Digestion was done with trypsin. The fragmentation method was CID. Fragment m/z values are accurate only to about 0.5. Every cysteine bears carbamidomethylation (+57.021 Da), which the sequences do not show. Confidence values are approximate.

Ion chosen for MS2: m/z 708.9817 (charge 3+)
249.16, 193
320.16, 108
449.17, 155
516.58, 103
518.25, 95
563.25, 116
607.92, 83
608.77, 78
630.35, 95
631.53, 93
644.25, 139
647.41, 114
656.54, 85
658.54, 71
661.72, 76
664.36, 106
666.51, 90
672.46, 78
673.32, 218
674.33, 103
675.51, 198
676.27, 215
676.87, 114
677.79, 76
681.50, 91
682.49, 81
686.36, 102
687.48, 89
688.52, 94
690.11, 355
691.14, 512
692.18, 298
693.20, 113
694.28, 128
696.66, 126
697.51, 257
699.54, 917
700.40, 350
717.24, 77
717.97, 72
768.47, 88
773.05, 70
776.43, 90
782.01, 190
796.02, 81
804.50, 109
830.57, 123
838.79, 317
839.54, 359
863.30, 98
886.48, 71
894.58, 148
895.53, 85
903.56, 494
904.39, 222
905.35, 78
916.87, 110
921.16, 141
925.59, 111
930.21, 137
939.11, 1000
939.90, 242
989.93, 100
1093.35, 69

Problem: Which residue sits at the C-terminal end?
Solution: Lysine, K.

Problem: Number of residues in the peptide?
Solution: Residues: 18.

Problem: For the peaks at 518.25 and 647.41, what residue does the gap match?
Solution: They sit 129.16 apart, and that matches glutamate (E) (residue mass 129.04).

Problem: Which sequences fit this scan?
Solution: {"(-17.03)-QHAENEGNTEKQEEIEEK": "99%"}

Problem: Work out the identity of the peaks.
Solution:
* 249.16 = b2
* 320.16 = b3
* 449.17 = b4
* 518.25 = y4
* 563.25 = b5
* 630.35 = y5-NH3
* 647.41 = y5
* 675.51 = b12^2
* 717.24 = y12^2
* 773.05 = y13-H2O^2
* 776.43 = y6
* 782.01 = y13^2
* 804.50 = b14^2
* 838.79 = y14^2
* 863.30 = b8
* 886.48 = y7-H2O
* 903.56 = y15^2
* 925.59 = b16^2
* 939.11 = y16^2
* 989.93 = b17^2
* 1093.35 = b10

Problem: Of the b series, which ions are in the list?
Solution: b2, b3, b4, b5, b8, b10, b12, b14, b16 and b17.

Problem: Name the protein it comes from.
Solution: Armadillo repeat-containing protein 4 (CGI_10010784, K1PQZ3), residues 208 to 225; it is shared, with other genes numbering 3.

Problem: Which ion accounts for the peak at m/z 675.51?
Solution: It is b12^2 at m/z 675.51: the first 12 residues (QHAENEGNTEKQ), charge 2+.

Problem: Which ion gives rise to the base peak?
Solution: The m/z 939.11 peak is y16^2, meaning the last 16 residues (AENEGNTEKQEEIEEK), charge 2+.